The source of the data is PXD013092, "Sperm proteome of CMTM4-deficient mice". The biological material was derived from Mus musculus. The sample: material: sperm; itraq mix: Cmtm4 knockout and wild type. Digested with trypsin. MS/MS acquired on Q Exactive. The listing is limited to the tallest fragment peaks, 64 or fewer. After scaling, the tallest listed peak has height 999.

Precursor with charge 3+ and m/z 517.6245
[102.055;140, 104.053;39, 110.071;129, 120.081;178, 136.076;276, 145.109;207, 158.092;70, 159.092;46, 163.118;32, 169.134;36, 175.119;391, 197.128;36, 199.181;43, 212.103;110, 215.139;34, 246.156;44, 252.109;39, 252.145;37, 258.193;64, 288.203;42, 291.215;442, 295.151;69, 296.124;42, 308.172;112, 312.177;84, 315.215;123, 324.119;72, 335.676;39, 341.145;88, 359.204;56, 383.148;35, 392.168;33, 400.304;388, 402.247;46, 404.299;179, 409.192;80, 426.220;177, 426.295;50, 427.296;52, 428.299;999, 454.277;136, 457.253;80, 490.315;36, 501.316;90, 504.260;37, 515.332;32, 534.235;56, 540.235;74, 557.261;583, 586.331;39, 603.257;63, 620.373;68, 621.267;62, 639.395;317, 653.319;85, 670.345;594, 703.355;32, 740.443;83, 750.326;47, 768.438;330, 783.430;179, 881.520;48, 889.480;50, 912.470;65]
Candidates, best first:
#1 (itraq4)-LGLPNELLMNHR, probability 99%
Modified residues: an iTRAQ 4-plex tag on the N-terminus
Error: -0.3 ppm
Matched intensity: 67%
Source protein: X-linked retinitis pigmentosa GTPase regulator (Rpgr, Q9R0X5)
Residues: 222-233
Protein's organism: Mus musculus
Observed mass: 1549.852 Da
Order taken from the database: P4-N5
Matched peaks: b3 (428.299), y5 (670.345), y4 (557.261), y1 (175.119), a3 (400.304), b6 (768.438), b5 (639.395), tag ion (145.109), y6 (783.430), y3 (426.220), immonium E (102.055), immonium H (110.071), b2 (315.215), int(PN) (212.103), int(PNE) (341.145), y5-NH3 (653.319), y2 (312.177), a6 (740.443), y3-NH3 (409.192), y4-NH3 (540.235), y1-NH3 (158.092), y2-NH3 (295.151), y7 (912.470), b1 (258.193), b7 (881.520), immonium M (104.053), y5++ (335.676), int(NH) (252.109), int(MNH) (383.148)